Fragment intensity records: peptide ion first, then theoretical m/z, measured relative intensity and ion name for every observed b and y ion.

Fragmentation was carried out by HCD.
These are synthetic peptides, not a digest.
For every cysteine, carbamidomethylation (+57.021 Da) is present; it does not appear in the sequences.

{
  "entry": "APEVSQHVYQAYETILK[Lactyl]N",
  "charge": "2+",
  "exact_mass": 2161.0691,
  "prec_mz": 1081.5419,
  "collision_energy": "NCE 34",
  "m_z": [169.097, 298.140, 333.177, 397.208, 446.261, 570.278, 605.796, 612.299, 687.328, 749.358, 751.849, 802.373, 848.426, 1011.489, 1139.548, 1210.585, 1373.648, 1502.691, 1603.739, 1829.907],
  "ab": [6, 25, 100, 8, 23, 36, 43, 7, 13, 30, 9, 15, 56, 28, 59, 62, 20, 14, 10, 12],
  "label": ["b2", "b3", "y2", "b4", "y3", "b10(2+)", "b11(2+)", "b6", "b12(2+)", "b7", "b13(2+)", "b14(2+)", "b8", "b9", "b10", "b11", "b12", "b13", "b14", "b16"]
}

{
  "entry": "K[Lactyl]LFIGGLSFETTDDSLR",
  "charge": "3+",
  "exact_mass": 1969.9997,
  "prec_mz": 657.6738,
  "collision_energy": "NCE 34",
  "m_z": [175.119, 288.203, 314.207, 316.194, 375.235, 444.763, 461.276, 490.262, 518.297, 574.360, 605.289, 631.381, 688.403, 706.337, 801.487, 807.384, 888.519, 936.427, 1083.495, 1170.527],
  "ab": [24, 5, 28, 1, 33, 4, 43, 35, 4, 9, 43, 5, 26, 51, 11, 100, 8, 51, 19, 7],
  "label": ["y1", "y2", "b2", "b5(2+)", "y3", "b8(2+)", "b3", "y4", "b9(2+)", "b4", "y5", "b5", "b6", "y6", "b7", "y7", "b8", "y8", "y9", "y10"]
}

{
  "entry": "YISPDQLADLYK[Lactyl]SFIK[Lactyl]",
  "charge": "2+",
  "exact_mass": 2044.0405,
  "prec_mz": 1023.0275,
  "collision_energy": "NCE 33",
  "m_z": [277.155, 364.187, 766.435, 929.498, 1003.473, 1042.582, 1157.609, 1228.646, 1341.730, 1469.789, 1584.816, 1681.868],
  "ab": [38, 8, 47, 27, 11, 34, 54, 100, 38, 11, 11, 12],
  "label": ["b2", "b3", "y5", "y6", "b9", "y7", "y8", "y9", "y10", "y11", "y12", "y13"]
}

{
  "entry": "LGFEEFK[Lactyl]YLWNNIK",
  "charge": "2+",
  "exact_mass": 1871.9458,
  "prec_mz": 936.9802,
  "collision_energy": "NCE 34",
  "m_z": [147.113, 171.113, 260.197, 318.181, 374.240, 447.224, 488.283, 576.266, 674.362, 723.335, 787.446, 923.451, 950.509, 1150.625, 1297.694, 1426.737, 1555.779],
  "ab": [37, 18, 20, 20, 30, 16, 75, 12, 96, 5, 61, 8, 100, 52, 47, 32, 11],
  "label": ["y1", "b2", "y2", "b3", "y3", "b4", "y4", "b5", "y5", "b6", "y6", "b7", "y7", "y8", "y9", "y10", "y11"]
}

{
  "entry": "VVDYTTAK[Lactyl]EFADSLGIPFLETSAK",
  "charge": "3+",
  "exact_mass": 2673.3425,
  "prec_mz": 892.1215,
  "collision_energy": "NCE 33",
  "m_z": [147.113, 199.144, 218.150, 305.182, 314.171, 406.230, 446.742, 475.745, 477.234, 535.272, 578.282, 648.356, 679.330, 750.349, 750.367, 795.425, 835.401, 891.943, 892.477, 950.483, 1005.562, 1062.583, 1079.526, 1175.667, 1377.726],
  "ab": [6, 6, 3, 3, 9, 15, 9, 2, 4, 9, 2, 11, 2, 3, 3, 7, 2, 5, 100, 5, 4, 24, 5, 2, 2],
  "label": ["y1", "b2", "y2", "y3", "b3", "y4", "y8(2+)", "b8(2+)", "b4", "y5", "b5", "y6", "b6", "b13(2+)", "b7", "y7", "b15(2+)", "b16(2+)", "y8", "b8", "y9", "y10", "b9", "y11", "y13"]
}

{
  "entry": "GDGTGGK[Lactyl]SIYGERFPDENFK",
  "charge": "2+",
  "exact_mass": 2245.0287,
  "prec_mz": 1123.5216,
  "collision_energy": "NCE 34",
  "m_z": [147.113, 294.181, 408.224, 537.267, 749.346, 749.352, 1037.497, 1238.580, 1401.643, 1601.759],
  "ab": [23, 63, 27, 38, 28, 28, 51, 74, 100, 84],
  "label": ["y1", "y2", "y3", "y4", "y6", "b14(2+)", "y18(2+)", "y10", "y11", "y13"]
}

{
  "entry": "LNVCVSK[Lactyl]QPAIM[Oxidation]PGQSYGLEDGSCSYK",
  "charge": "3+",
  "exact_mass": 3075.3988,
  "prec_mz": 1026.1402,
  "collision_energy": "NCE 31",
  "m_z": [147.113, 228.134, 310.176, 327.203, 397.208, 408.663, 487.233, 549.784, 586.302, 641.845, 701.292, 763.889, 775.825, 989.930, 1001.508, 1102.485, 1115.467, 1131.051, 1169.598, 1188.564, 1217.075, 1278.531, 1340.606, 1482.165, 1526.771, 1550.643],
  "ab": [34, 100, 18, 60, 39, 3, 42, 5, 17, 2, 17, 3, 20, 7, 7, 3, 29, 2, 13, 4, 6, 6, 3, 2, 6, 11],
  "label": ["y1", "b2", "y2", "b3", "y3", "y7(2+)", "b4", "b9(2+)", "b5", "b11(2+)", "y6", "b13(2+)", "y14(2+)", "y18(2+)", "b8", "y20(2+)", "y10", "b20(2+)", "b10", "b21(2+)", "b22(2+)", "y11", "b24(2+)", "y26(2+)", "b13", "y14"]
}

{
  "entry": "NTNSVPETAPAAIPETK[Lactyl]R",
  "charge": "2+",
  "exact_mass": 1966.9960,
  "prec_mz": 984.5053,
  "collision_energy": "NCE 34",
  "m_z": [175.119, 216.098, 330.141, 375.235, 417.173, 476.283, 516.241, 605.325, 702.378, 726.888, 815.462, 886.499, 957.536, 1054.589, 1125.626, 1226.674, 1355.717, 1452.769, 1551.838, 1638.870],
  "ab": [3, 17, 2, 1, 9, 3, 1, 1, 25, 1, 4, 3, 1, 33, 8, 7, 2, 100, 2, 2],
  "label": ["y1", "b2", "b3", "y2", "b4", "y3", "b5", "y4", "y5", "y13(2+)", "y6", "y7", "y8", "y9", "y10", "y11", "y12", "y13", "y14", "y15"]
}

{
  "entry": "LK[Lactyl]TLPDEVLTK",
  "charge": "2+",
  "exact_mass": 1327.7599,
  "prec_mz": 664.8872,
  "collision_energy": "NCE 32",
  "m_z": [147.113, 248.160, 314.207, 361.245, 401.221, 415.255, 460.313, 528.339, 589.356, 608.345, 704.383, 740.419, 801.435, 869.461, 914.519, 968.530, 1015.567],
  "ab": [19, 12, 98, 17, 6, 34, 17, 3, 16, 1, 2, 3, 100, 3, 17, 3, 31],
  "label": ["y1", "y2", "b2", "y3", "y7(2+)", "b3", "y4", "b4", "y5", "y10(2+)", "y6", "b6", "y7", "b7", "y8", "b8", "y9"]
}

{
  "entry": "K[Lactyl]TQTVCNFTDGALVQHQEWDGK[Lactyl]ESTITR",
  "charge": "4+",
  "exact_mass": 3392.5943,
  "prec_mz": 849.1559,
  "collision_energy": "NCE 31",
  "m_z": [175.119, 302.171, 315.676, 389.251, 430.230, 490.298, 531.277, 576.771, 577.330, 624.969, 630.346, 632.812, 706.373, 754.856, 829.892, 893.921, 904.419, 906.489, 943.456, 963.511, 999.998, 1051.488, 1064.027, 1078.537, 1121.540, 1152.535, 1172.064, 1264.617, 1267.562, 1302.620, 1324.584, 1393.659, 1409.143, 1521.718, 1658.777],
  "ab": [100, 72, 21, 18, 35, 27, 45, 12, 57, 10, 45, 21, 67, 5, 39, 31, 22, 11, 31, 29, 38, 5, 35, 9, 29, 23, 45, 22, 3, 19, 6, 21, 2, 9, 12],
  "label": ["y1", "b2", "b5(2+)", "y3", "b3", "y4", "b4", "b9(2+)", "y5", "b16(3+)", "b5", "y10(2+)", "y6", "b13(2+)", "y13(2+)", "y14(2+)", "b7", "y7", "y15(2+)", "y8", "y16(2+)", "b8", "y18(2+)", "y9", "y19(2+)", "b9", "y20(2+)", "y10", "b10", "y22(2+)", "b11", "y11", "b23(2+)", "y12", "y13"]
}

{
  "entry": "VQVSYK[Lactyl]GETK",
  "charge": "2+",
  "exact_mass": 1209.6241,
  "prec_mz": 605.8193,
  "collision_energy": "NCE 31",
  "m_z": [147.113, 228.134, 248.160, 327.203, 377.203, 399.206, 434.225, 532.767, 577.298, 634.341, 797.404, 834.436, 884.436, 983.504, 1111.563],
  "ab": [20, 90, 10, 13, 1, 3, 26, 1, 3, 19, 10, 1, 57, 100, 1],
  "label": ["y1", "b2", "y2", "b3", "y3", "y6(2+)", "y4", "b9(2+)", "b5", "y5", "y6", "b7", "y7", "y8", "y9"]
}

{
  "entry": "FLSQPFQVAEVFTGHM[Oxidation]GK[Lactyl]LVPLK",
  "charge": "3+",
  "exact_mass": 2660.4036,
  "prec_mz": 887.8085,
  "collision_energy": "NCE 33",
  "m_z": [147.113, 260.197, 261.160, 348.192, 357.250, 456.318, 476.250, 555.821, 569.402, 634.855, 708.389, 757.924, 822.445, 826.540, 857.963, 907.498, 971.527, 973.575, 1018.536, 1093.588, 1110.634, 1167.655, 1201.614, 1268.703, 1393.715, 1415.771, 1514.840, 1643.883, 1714.920, 1813.988],
  "ab": [15, 8, 63, 11, 100, 11, 4, 1, 3, 2, 3, 3, 3, 5, 10, 7, 5, 6, 1, 22, 3, 11, 2, 7, 3, 16, 6, 5, 6, 2],
  "label": ["y1", "y2", "b2", "b3", "y3", "y4", "b4", "y9(2+)", "y5", "y11(2+)", "y12(2+)", "y13(2+)", "y14(2+)", "y7", "y15(2+)", "y16(2+)", "y17(2+)", "y8", "b9", "y19(2+)", "y9", "y10", "b21(2+)", "y11", "b12", "y12", "y13", "y14", "y15", "y16"]
}

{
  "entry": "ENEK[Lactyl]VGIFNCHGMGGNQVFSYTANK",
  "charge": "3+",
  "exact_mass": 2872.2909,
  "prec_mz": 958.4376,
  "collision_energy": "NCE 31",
  "m_z": [131.081, 147.113, 244.093, 261.156, 332.193, 336.664, 365.174, 373.135, 433.241, 495.251, 552.272, 573.251, 672.320, 683.336, 708.832, 830.404, 851.869, 929.473, 942.909, 989.494, 1103.537, 1151.031, 1285.617, 1400.626, 1416.658, 1473.679, 1610.738, 1645.710],
  "ab": [9, 64, 46, 33, 37, 6, 13, 44, 56, 11, 9, 32, 12, 100, 7, 79, 2, 56, 21, 17, 3, 3, 18, 2, 11, 15, 20, 2],
  "label": ["y2(2+)", "y1", "b2", "y2", "y3", "b5(2+)", "b6(2+)", "b3", "y4", "b8(2+)", "b9(2+)", "b4", "b5", "y6", "y13(2+)", "y7", "b15(2+)", "y8", "y17(2+)", "b8", "b9", "y21(2+)", "y12", "b11", "y13", "y14", "y15", "b14"]
}

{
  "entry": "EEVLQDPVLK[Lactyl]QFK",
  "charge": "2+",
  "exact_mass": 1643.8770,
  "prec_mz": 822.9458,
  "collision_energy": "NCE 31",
  "m_z": [147.113, 259.092, 358.161, 422.240, 466.284, 471.245, 587.827, 599.304, 612.330, 622.356, 714.330, 735.440, 811.383, 910.452, 931.561, 1023.536, 1046.588, 1174.647, 1223.652, 1287.731],
  "ab": [81, 100, 95, 15, 5, 10, 14, 20, 3, 29, 2, 50, 7, 5, 93, 3, 42, 36, 2, 12],
  "label": ["y1", "b2", "b3", "y3", "y7(2+)", "b4", "y9(2+)", "b5", "b10(2+)", "y4", "b6", "y5", "b7", "b8", "y7", "b9", "y8", "y9", "b10", "y10"]
}